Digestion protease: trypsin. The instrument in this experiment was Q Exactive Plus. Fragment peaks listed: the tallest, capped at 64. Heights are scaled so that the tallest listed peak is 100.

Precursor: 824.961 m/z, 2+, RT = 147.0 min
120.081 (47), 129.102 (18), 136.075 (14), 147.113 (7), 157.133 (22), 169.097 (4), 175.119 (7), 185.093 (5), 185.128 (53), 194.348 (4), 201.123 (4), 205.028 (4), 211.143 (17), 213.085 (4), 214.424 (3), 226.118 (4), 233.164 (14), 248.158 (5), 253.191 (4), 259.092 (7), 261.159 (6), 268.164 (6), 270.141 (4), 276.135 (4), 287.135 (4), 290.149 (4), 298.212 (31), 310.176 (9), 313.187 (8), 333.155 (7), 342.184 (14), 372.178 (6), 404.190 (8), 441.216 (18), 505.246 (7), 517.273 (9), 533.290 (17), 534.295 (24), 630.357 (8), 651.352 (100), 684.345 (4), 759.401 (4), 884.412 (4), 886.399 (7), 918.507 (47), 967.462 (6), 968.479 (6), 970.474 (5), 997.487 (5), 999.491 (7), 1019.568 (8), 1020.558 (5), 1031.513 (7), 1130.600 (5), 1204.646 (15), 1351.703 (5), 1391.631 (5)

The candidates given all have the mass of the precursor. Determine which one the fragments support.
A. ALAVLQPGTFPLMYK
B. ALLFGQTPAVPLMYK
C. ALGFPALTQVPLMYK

B, ALLFGQTPAVPLMYK. b and y ions with a match: 5 for A, 10 for B and 5 for C.

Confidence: 99%
Fragment ions:
120.081	imm. F
129.102	y1-H2O+
136.075	imm. Y
147.113	y1+
157.133	a2+
169.097	PA internal
185.128	b2+
211.143	PL internal
233.164	LF-CO internal
261.159	LF internal
268.164	PAV internal
287.135	GQT internal
298.212	b3+
310.176	y2+
333.155	FGQ internal
342.184	PLM internal
441.216	y3+
505.246	PLMY internal
630.357	b6+
651.352	y5+
918.507	y8+
1204.646	y11+
1351.703	y12+